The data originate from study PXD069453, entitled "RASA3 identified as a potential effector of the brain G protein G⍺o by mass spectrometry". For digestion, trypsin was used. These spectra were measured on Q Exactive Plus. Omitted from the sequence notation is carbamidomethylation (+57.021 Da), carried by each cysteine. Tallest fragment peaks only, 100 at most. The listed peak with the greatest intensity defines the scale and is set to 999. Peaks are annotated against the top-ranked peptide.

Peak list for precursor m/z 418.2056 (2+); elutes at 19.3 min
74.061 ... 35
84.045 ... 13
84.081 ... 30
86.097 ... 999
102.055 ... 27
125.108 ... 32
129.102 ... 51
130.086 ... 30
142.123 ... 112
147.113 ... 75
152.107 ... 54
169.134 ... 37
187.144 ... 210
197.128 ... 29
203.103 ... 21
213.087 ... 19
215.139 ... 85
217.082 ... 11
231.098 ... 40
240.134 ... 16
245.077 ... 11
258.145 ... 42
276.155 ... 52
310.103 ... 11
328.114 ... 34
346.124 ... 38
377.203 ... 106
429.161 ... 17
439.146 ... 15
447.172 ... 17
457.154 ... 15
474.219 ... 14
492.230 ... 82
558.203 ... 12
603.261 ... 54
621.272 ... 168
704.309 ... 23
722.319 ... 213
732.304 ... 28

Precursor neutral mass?
With 1.00728 as the proton mass, (m/z − 1.00728) × 2 = 834.397 Da.

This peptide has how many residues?
A total of 7 residues.

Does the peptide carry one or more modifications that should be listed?
No, none.

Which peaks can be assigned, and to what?
74.061 Imm-T; 84.045 Imm-E-H2O; 84.081 Imm-K-NH3; 86.097 Imm-L/I; 102.055 Imm-E; 129.102 y1-H2O; 130.086 y1-NH3; 147.113 y1; 187.144 a2; 197.128 b2-H2O; 203.103 internal TE-CO; 213.087 internal TE-H2O; 215.139 b2; 217.082 internal DT; 231.098 internal TE; 245.077 internal ED; 258.145 y2-H2O; 276.155 y2; 328.114 internal TED-H2O; 346.124 internal TED; 377.203 y3; 447.172 internal TEDT; 474.219 y4-H2O; 492.230 y4; 603.261 y5-H2O; 621.272 y5; 704.309 y6-H2O; 722.319 y6

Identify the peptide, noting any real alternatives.
LTEDTEK
Assignment confidence: 99%

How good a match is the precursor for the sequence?
Against the calculated m/z of 418.2058, the error is -0.5 ppm.

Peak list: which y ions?
y1, y2, y3, y4, y5 and y6.

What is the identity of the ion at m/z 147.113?
The ion at m/z 147.113 is y1, corresponding to the last residue (K), charge 1+.